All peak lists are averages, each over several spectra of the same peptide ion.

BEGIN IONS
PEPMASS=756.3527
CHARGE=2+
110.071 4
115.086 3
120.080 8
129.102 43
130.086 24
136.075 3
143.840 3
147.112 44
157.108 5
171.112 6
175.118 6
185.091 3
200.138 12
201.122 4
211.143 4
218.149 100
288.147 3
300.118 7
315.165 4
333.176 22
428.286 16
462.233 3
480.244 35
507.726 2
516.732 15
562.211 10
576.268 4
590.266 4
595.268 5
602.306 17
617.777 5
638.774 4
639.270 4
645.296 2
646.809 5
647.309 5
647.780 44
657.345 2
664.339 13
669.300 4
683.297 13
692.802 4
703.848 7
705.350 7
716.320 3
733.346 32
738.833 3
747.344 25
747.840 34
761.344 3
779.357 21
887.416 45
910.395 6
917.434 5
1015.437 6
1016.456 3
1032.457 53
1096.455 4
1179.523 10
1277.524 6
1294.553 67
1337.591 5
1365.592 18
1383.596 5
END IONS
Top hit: RMKGEMPSDFDAK (secure)
PTMs: none
Calculated monoisotopic mass: 1510.6908 Da
Intensity explained: 83%
Bond coverage: 9 of 12
Protein: Transketolase 1 (tktA, P27302)
Location: 328-340
Species: Escherichia coli
Assignments:
147.112 y1
218.149 y2
333.176 y3
480.244 y4
595.268 y5
779.357 y7
910.395 y8
1096.455 y10
288.147 b2
602.306 b5
733.346 b6
917.434 b8
1032.457 b9
516.732 b9++
1179.523 b10
590.266 b10++
1294.553 b11
647.780 b11++
1365.592 b12
683.297 b12++
129.102 y1-H2O
130.086 y1-NH3
200.138 y2-H2O
201.122 y2-NH3
315.165 y3-H2O
462.233 y4-H2O
761.344 y7-H2O
1337.591 y12-H2O
669.300 y12-H2O++
716.320 b6-NH3
1015.437 b9-NH3
507.726 b9-H2O++
1277.524 b11-NH3
638.774 b11-H2O++
639.270 b11-NH3++
705.350 a6
747.344 precursor-H2O++
747.840 precursor-NH3++
185.091 int PS
300.118 int PSD
562.211 int PSDFD
120.080 imm. F
1016.456 b9-NH3 13C

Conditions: In terms of species, the sample is from Escherichia coli. Note that fragmentation was by HCD.